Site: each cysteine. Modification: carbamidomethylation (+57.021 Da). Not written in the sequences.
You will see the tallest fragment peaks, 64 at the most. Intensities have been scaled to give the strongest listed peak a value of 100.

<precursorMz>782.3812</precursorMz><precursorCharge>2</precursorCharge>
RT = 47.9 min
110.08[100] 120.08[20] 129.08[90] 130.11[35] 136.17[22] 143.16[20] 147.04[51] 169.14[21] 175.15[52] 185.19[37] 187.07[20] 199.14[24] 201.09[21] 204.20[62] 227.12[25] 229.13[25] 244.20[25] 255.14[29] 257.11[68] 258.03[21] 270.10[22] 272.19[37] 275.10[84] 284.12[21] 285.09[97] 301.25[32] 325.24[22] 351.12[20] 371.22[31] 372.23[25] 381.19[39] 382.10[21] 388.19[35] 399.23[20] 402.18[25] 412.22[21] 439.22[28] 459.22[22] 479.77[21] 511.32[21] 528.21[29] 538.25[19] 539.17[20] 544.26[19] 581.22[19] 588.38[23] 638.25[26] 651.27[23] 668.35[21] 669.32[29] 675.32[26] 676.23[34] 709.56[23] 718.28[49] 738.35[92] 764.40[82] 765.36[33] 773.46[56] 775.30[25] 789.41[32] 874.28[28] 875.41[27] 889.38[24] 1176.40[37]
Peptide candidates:
1. HFNNYVNSEAIAGK [99%]
Monoisotopic mass: 1562.7478 Da
Explained intensity: 42%
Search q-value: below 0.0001
Neutral mass: 1562.748 Da
Order not fixed by the main ion series: H1-F2, N4-Y5
Ions assigned: [(120.08, "imm. F"), (129.08, "y1-H2O+"), (136.17, "imm. Y"), (147.04, "y1+"), (187.07, "y2-NH3+"), (204.20, "y2+"), (257.11, "a2+"), (275.10, "y3+"), (285.09, "b2+"), (371.22, "a3+"), (381.19, "b3-H2O+"), (388.19, "y4+"), (399.23, "b3+"), (459.22, "y5+"), (588.38, "y6+"), (675.32, "y7+"), (676.23, "b5+"), (773.46, "precursor-H2O++"), (775.30, "b6+"), (789.41, "y8+"), (889.38, "b7+"), (1176.40, "b10+")]

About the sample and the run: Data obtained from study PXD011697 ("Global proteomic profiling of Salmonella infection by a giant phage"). Sample: Salmonella phage SPN3US. Conditions of this sample: material: cells; medium: M9CA medium with glucose. Enzymatic digestion was performed using trypsin. Measurements were performed with Orbitrap Fusion Lumos as the instrument. The fragment scans are low resolution (about ±0.5 m/z).